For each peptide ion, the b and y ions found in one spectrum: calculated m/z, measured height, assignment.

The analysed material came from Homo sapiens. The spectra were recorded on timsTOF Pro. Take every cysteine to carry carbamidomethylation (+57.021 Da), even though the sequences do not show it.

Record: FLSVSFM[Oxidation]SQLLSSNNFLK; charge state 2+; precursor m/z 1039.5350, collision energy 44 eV
260.197 Th, 160 = y2
261.160 Th, 974 = b2
348.192 Th, 703 = b3
407.265 Th, 691 = y3
447.260 Th, 999 = b4
521.308 Th, 308 = y4
635.351 Th, 481 = y5
681.361 Th, 604 = b6
722.383 Th, 296 = y6
809.415 Th, 987 = y7
828.396 Th, 826 = b7
922.499 Th, 863 = y8
1035.583 Th, 271 = y9
1043.487 Th, 974 = b9
1156.571 Th, 789 = b10
1163.642 Th, 777 = y10
1250.674 Th, 419 = y11
1631.810 Th, 592 = y14

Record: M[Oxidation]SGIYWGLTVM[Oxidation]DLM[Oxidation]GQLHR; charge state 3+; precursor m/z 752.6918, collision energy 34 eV
235.075 Th, 771 = b2
312.178 Th, 632 = y2
405.180 Th, 708 = b4
425.262 Th, 999 = y3
435.734 Th, 847 = y7(2+)
493.248 Th, 531 = y8(2+)
566.766 Th, 948 = y9(2+)
568.244 Th, 126 = b5
610.342 Th, 708 = y5
666.824 Th, 746 = y11(2+)
723.366 Th, 177 = y12(2+)
751.876 Th, 885 = y13(2+)
754.323 Th, 860 = b6
757.377 Th, 645 = y6
844.916 Th, 809 = y14(2+)
926.448 Th, 708 = y15(2+)
982.990 Th, 531 = y16(2+)
985.488 Th, 152 = y8
1041.478 Th, 658 = b18(2+)
1055.016 Th, 468 = y18(2+)
1132.524 Th, 948 = y9

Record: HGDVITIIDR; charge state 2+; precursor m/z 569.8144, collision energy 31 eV
195.088 Th, 371 = b2
290.146 Th, 316 = y2
310.115 Th, 421 = b3
403.230 Th, 325 = y3
409.183 Th, 514 = b4
516.314 Th, 270 = y4
522.267 Th, 236 = b5
617.362 Th, 590 = y5
623.315 Th, 190 = b6
730.446 Th, 780 = y6
736.399 Th, 148 = b7
829.514 Th, 843 = y7
849.483 Th, 84 = b8
944.541 Th, 291 = y8
964.510 Th, 320 = b9
1001.563 Th, 999 = y9

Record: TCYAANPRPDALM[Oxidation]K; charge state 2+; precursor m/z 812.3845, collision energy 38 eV
262.086 Th, 271 = b2
294.148 Th, 191 = y2
407.232 Th, 229 = y3
425.149 Th, 250 = b3
478.269 Th, 999 = y4
496.186 Th, 223 = b4
567.223 Th, 276 = b5
681.266 Th, 144 = b6
690.349 Th, 377 = y6
778.319 Th, 313 = b7
934.420 Th, 340 = b8
943.503 Th, 478 = y8
1057.546 Th, 335 = y9
1128.583 Th, 462 = y10
1146.500 Th, 138 = b10
1199.620 Th, 207 = y11
1217.537 Th, 335 = b11
1330.621 Th, 207 = b12
1362.683 Th, 234 = y12